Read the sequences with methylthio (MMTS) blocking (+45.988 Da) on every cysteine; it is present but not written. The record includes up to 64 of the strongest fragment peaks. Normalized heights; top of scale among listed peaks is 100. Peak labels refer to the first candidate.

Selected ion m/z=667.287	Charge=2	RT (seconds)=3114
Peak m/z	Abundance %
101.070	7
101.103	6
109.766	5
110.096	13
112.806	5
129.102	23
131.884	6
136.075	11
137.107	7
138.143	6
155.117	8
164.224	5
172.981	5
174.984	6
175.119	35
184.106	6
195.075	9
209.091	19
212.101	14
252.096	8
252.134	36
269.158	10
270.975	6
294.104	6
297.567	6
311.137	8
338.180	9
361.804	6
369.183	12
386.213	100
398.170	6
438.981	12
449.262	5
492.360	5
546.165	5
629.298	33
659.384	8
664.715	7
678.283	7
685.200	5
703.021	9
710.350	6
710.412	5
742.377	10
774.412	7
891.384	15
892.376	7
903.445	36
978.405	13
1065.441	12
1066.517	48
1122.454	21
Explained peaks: 175.119 -> y1+ +R | 386.213 -> y3+ +PN | 629.298 -> y6+ +GAD | 742.377 -> y7+ +I | 891.384 -> y8+ +C | 978.405 -> y9+ +S | 1065.441 -> y10+ +S | 1122.454 -> y11+ +G | 212.101 -> b2+ +NP | 369.183 -> y3-NH3+ | 195.075 -> b2-NH3+ | 252.096 -> b3-NH3+ | 184.106 -> a2+
Likeliest peptide: NPGSSCIGADPNR
Confidence: 0.99
PTMs: only the fixed ones; Formula: C51H84N18O20S2; Intensity explained: 42%; Bond coverage: 8 of 12; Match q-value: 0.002; Order not fixed by the main ion series: N1-P2, G8-D10, P11-N12

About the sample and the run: Digestion of the proteins employed trypsin. These are HCD spectra acquired on LTQ Orbitrap Velos.